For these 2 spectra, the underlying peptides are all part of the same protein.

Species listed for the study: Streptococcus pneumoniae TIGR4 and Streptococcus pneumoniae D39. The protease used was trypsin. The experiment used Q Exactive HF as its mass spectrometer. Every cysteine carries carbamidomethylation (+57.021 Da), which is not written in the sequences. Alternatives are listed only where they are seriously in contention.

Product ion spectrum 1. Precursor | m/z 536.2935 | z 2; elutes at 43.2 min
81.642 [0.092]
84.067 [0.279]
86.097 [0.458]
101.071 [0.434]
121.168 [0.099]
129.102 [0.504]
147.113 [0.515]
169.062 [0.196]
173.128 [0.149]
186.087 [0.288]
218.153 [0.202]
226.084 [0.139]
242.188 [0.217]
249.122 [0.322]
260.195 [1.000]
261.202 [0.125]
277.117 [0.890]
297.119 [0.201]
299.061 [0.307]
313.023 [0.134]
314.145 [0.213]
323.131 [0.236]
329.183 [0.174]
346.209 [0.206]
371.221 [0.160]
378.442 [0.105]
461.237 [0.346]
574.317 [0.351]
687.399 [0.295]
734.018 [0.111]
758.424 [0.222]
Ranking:
- ANQALIDQAK | firm
Fragment matches:
81.642 [0.092] ?
84.067 [0.279] ?
86.097 [0.458] L/I immonium
101.071 [0.434] Q immonium
121.168 [0.099] ?
129.102 [0.504] y1-H2O
147.113 [0.515] y1
169.062 [0.196] b2-NH3
173.128 [0.149] ?
186.087 [0.288] b2
218.153 [0.202] y2
226.084 [0.139] ?
242.188 [0.217] ?
249.122 [0.322] ?
260.195 [1.000] ?
261.202 [0.125] ?
277.117 [0.890] ?
297.119 [0.201] b3-NH3
299.061 [0.307] ?
313.023 [0.134] ?
314.145 [0.213] b3
323.131 [0.236] ?
329.183 [0.174] y3-NH3
346.209 [0.206] y3
371.221 [0.160] ?
378.442 [0.105] ?
461.237 [0.346] y4
574.317 [0.351] y5
687.399 [0.295] y6
734.018 [0.111] ?
758.424 [0.222] ?

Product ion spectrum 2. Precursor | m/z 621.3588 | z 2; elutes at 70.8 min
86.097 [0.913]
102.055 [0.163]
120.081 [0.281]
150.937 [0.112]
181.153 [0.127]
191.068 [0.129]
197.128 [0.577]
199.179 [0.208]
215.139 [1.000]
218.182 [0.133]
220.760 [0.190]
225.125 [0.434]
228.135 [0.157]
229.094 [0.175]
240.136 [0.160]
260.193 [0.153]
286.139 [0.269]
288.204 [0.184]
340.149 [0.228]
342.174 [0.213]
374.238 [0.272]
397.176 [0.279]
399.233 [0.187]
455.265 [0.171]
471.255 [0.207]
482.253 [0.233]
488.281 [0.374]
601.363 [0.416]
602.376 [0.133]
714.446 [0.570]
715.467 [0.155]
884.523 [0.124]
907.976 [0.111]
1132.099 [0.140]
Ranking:
- ELDGIIINNLK | firm
Fragment matches:
86.097 [0.913] L/I immonium
102.055 [0.163] a1
120.081 [0.281] ?
150.937 [0.112] ?
181.153 [0.127] ?
191.068 [0.129] ?
197.128 [0.577] ?
199.179 [0.208] ?
215.139 [1.000] a2
218.182 [0.133] ?
220.760 [0.190] ?
225.125 [0.434] b2-H2O
228.135 [0.157] internal IN
229.094 [0.175] ?
240.136 [0.160] ?
260.193 [0.153] y2
286.139 [0.269] internal LDG
288.204 [0.184] ?
340.149 [0.228] b3-H2O
342.174 [0.213] internal INN
374.238 [0.272] y3
397.176 [0.279] ?
399.233 [0.187] ?
455.265 [0.171] ?
471.255 [0.207] y4-NH3
482.253 [0.233] ?
488.281 [0.374] y4
601.363 [0.416] y5
602.376 [0.133] ?
714.446 [0.570] y6
715.467 [0.155] ?
884.523 [0.124] ?
907.976 [0.111] ?
1132.099 [0.140] ?

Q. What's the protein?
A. Peptidase M24 family protein (SPD_0177, A0A0H2ZP73, Streptococcus pneumoniae).

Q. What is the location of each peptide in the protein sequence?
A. ELDGIIINNLK (16-26), ANQALIDQAK (247-256).

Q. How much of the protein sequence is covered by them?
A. Of the 353 residues in the protein, the peptides cover 21, or 6%.